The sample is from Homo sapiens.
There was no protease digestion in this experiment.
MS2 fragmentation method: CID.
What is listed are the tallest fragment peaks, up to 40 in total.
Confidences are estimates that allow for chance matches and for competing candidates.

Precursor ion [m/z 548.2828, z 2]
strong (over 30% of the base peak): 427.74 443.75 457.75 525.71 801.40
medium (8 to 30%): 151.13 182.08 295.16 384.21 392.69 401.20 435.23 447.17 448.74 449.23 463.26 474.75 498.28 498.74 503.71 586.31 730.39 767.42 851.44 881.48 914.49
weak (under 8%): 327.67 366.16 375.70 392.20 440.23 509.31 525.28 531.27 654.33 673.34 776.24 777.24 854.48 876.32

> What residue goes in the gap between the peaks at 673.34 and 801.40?
The gap amounts to 128.06; the matching residue is glutamine (Q) at residue mass 128.06.

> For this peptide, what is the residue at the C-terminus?
Tyrosine, symbol Y.

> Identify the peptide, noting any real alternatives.
FPGRGASQIY 0.99

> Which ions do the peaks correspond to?
182.08 -> y_1; 295.16 -> y_2; 392.20 -> b_8-H2O²⁺; 392.69 -> b_8-NH3²⁺; 401.20 -> b_8²⁺; 448.74 -> b_9-H2O²⁺; 449.23 -> b_9-NH3²⁺; 457.75 -> b_9²⁺; 474.75 -> y_9²⁺; 586.31 -> b_6; 673.34 -> b_7; 801.40 -> b_8; 851.44 -> y_8; 914.49 -> b_9

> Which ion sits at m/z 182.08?
That peak, m/z 182.08, is y_1: the last residue (Y), charge 1+.

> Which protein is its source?
Protein RCC2 (RCC2, Q9P258), residues 381 to 390.